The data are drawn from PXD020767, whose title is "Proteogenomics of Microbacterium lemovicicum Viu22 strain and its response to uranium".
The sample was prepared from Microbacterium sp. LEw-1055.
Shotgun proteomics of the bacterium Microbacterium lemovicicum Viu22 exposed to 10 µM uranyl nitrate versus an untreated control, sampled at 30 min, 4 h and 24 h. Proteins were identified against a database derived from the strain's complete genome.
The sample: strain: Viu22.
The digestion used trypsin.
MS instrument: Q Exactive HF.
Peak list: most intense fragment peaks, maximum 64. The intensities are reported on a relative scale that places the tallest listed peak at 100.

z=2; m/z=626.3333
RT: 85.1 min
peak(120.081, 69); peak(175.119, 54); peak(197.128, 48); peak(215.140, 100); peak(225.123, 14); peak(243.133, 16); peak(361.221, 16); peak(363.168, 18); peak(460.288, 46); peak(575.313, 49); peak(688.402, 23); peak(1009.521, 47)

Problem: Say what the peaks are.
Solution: y1 +R 175.119 | y3 +SV 361.221 | y4 +V 460.288 | y5 +D 575.313 | y6 +L 688.402 | y9 +SSF 1009.521 | b2 +EL 243.133 | b2-H2O 225.123 | a2 215.140 | imm(F) 120.081

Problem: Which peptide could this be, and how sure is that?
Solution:
#1 ELSSFLDVSVR (99%)

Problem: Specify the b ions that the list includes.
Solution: b2.

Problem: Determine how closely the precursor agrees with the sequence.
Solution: Against the calculated m/z of 626.3326, the error is +1.1 ppm.

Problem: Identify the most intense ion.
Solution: The m/z 215.140 peak is a2, meaning the first 2 residues (EL), charge 1+, minus CO.

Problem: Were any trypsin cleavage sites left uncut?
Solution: No missed sites.